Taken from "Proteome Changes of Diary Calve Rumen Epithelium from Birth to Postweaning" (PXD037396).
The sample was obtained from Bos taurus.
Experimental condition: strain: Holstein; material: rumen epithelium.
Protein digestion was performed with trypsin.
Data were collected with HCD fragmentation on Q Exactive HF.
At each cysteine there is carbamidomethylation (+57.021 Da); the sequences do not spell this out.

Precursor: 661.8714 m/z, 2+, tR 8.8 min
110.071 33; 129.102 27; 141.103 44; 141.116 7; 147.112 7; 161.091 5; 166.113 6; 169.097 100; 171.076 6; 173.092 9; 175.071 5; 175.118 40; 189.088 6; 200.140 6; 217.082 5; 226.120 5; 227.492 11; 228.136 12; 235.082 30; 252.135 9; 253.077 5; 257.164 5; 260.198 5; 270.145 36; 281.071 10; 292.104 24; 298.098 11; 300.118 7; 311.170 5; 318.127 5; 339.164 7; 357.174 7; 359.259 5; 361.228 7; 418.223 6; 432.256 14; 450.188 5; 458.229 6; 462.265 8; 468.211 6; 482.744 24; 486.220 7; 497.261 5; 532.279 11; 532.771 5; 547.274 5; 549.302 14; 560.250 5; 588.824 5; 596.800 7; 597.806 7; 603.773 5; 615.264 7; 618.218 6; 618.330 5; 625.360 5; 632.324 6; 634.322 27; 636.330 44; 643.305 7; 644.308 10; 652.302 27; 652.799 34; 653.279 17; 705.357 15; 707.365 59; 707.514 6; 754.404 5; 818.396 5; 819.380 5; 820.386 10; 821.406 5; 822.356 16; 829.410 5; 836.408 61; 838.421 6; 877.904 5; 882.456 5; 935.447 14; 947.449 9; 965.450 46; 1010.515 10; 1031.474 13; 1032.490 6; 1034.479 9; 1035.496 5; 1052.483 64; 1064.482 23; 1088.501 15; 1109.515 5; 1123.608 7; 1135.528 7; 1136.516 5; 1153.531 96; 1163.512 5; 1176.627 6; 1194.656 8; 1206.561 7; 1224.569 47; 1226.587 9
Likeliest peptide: KALQEQHEVLK - good, 90%
PTMs: none; Chemical formula: C58H99N17O18; Precursor error: -5.4 ppm; Explained intensity: 12%; Cleavages seen: 9 of 10; From protein: Periplakin (PPL, F1N2K8); Taxon: Bos taurus; Stretches of unproven order: E5-Q6
Fragment matches:
ion	m/z
immonium H	110.071
y1-18	129.102
y1	147.112
b2	200.140
y2	260.198
y3	359.259
b7^2+	418.223
b8^2+	482.744
y8-17^2+	497.261
b9^2+	532.279
b10^2+	588.824
y5	625.360
y7	882.456
b8-17	947.449
y8	1010.515
y9	1123.608
b10	1176.627
y10	1194.656